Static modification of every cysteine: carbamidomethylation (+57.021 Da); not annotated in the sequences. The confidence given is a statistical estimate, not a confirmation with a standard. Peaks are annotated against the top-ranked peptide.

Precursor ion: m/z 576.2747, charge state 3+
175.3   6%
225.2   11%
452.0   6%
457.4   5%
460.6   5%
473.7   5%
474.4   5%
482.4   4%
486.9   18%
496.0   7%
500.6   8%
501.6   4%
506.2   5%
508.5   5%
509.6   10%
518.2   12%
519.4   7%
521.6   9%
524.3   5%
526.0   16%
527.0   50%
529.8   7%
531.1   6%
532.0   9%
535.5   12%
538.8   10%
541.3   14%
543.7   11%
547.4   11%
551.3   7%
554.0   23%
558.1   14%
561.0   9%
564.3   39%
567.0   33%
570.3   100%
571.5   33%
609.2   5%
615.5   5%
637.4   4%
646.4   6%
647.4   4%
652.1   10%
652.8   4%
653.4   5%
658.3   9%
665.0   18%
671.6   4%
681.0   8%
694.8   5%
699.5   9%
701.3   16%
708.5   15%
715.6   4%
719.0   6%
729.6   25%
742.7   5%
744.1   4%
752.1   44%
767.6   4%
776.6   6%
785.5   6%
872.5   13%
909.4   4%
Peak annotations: 570.3 [precursor-H2O³⁺], 752.1 [y15²⁺], 665.0 [y13²⁺], 708.5 [y14²⁺], 872.5 [y8], 547.4 [y16³⁺], 225.2 [b2], 652.1 [b14²⁺], 699.5 [y14-H2O²⁺], 785.5 [y7], 175.3 [y1], 482.4 [y4]
Best hit: SHSSPGSSKSSSEGHLR, 99%
PTMs: none; Monoisotopic mass: 1725.8030 Da; Error: -0.4 ppm; Bonds covered: 9 of 16; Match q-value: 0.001; Precursor neutral mass: 1725.802 Da; Order not fixed by the main ion series: P5-K9, S11-E13, H15-L16

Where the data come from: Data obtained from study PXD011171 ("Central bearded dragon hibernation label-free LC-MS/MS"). The sample material stems from Pogona vitticeps. Proteolysis was carried out with trypsin. The measurements were made on Orbitrap Fusion Lumos. Low-resolution MS/MS; allow 0.5 m/z on fragment masses.